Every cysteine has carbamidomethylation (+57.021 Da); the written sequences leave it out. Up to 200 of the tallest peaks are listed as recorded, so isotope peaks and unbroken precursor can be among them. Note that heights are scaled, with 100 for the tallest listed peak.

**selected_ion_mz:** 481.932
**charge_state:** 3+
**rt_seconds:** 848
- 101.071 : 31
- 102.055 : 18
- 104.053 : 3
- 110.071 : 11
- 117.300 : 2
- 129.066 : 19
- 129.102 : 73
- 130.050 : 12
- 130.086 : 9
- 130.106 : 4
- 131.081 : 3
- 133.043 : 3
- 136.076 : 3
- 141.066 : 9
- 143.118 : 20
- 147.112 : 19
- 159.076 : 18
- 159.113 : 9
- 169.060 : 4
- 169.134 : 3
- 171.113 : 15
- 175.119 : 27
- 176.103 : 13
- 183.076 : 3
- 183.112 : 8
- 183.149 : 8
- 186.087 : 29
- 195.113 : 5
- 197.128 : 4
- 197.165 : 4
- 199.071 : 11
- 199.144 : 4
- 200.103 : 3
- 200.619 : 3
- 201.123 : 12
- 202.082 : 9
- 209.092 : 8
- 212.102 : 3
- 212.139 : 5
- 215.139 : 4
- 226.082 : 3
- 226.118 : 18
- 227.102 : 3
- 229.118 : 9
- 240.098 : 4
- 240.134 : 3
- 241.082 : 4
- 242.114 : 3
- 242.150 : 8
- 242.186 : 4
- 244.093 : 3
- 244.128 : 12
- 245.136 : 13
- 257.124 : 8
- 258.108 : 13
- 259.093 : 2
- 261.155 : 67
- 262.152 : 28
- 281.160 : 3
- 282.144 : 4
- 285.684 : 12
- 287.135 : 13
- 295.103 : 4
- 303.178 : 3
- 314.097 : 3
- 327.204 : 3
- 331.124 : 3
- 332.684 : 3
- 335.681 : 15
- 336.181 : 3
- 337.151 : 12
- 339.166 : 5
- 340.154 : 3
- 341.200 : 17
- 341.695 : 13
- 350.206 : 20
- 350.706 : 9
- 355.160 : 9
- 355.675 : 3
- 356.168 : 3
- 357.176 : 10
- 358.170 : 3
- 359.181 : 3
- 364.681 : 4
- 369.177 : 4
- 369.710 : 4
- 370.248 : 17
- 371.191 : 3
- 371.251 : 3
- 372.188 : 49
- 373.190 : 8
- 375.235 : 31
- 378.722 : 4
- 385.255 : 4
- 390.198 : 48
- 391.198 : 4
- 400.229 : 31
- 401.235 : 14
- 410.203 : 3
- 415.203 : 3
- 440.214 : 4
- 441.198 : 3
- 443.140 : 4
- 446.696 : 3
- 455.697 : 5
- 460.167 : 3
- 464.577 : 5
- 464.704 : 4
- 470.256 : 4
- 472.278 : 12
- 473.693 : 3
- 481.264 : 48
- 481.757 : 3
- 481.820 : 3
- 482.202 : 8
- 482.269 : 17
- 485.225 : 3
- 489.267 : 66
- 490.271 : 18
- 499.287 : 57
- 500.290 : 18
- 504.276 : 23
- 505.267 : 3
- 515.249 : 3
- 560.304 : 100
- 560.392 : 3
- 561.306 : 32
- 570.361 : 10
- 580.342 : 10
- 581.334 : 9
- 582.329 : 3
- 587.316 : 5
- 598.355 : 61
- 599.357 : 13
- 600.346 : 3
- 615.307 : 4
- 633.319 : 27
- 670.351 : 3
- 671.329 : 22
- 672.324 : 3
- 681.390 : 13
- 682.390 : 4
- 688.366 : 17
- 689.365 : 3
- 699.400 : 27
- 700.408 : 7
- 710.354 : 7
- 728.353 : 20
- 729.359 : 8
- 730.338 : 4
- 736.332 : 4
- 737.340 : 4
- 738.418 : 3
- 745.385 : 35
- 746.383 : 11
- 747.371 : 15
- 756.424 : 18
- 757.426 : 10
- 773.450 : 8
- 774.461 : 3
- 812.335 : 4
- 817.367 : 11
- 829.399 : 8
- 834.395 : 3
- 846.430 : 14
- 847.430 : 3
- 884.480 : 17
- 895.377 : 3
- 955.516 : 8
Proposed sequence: KIQEVTGQAVENK (0.99)
Modified residues: none | Calculated mass: 1442.7729 Da | Bonds covered: 11 of 12 | Protein: Neuropeptide (NEZAVI_LOCUS15768, A0A9P0MZJ6) | Residues: 111-123 | Peptide ends: one end was not made by the enzyme | Residues the ladder does not order: K1-I2
What each peak is: y5 560.30; y1-18 129.10; y2 261.16; y4 489.27; b5 598.36; b4 499.29; y3-18 372.19; y3 390.20; y7 745.39; y5 iso1 561.31; imm. Q 101.07; int(GQ) 186.09; b6 699.40; y6-17 671.33; int(AV-28) 143.12; y7-17 728.35; b6^2 350.21; y1 147.11; imm. E 102.06; b7 756.42; b4 iso1 500.29; y4 iso1 490.27; int(TG) 159.08; b3 370.25; y6 688.37; b6-18^2 341.20; b8 884.48; int(AV) 171.11; y6-18^2 335.68; y8 846.43; y4^2 245.14; b5 iso1 599.36; b6-18 681.39; int(QE) 258.11; b6-17^2 341.70; int(TGQ) 287.14; int(VT) 201.12; y2-17 244.13; y7 iso1 746.38; int(QEV) 357.18; a5 570.36; b5-18 580.34; b7 iso1 757.43; int(TG-18) 141.07; y1-17 130.09; b6^2 iso1 350.71; int(EV) 229.12; b5-17 581.33; b9 955.52; int(GQA) 257.12; y8-17 829.40; y7-17 iso1 729.36; int(VT-18) 183.11; y3-18 iso1 373.19; int(IQ) 242.15; b6 iso1 700.41; int(QEV-18) 339.17; y7-17^2 364.68; b6-18 iso1 682.39; y3 iso1 391.20; int(QE-18) 240.10; y1-18 iso1 130.11; b7-18^2 369.71; b2 242.19; y8-17^2 415.20; int(EN) 244.09; y6-18 670.35; int(IQE) 371.19; y6 iso1 689.37; int(QA) 200.10; y8 iso1 847.43; b7-18 738.42; y6-18^2 iso1 336.18; int(TGQA) 358.17; b3 iso1 371.25; int(EN-18) 226.08; y2^2 131.08

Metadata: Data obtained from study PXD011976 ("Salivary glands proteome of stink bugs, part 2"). Taxon: Nezara viridula. Sample details: material: salivary glands; sex and stage: mature female; extract: soluble protein extract, trypsin digest. Protein digestion was performed with trypsin. Run on Q Exactive Plus.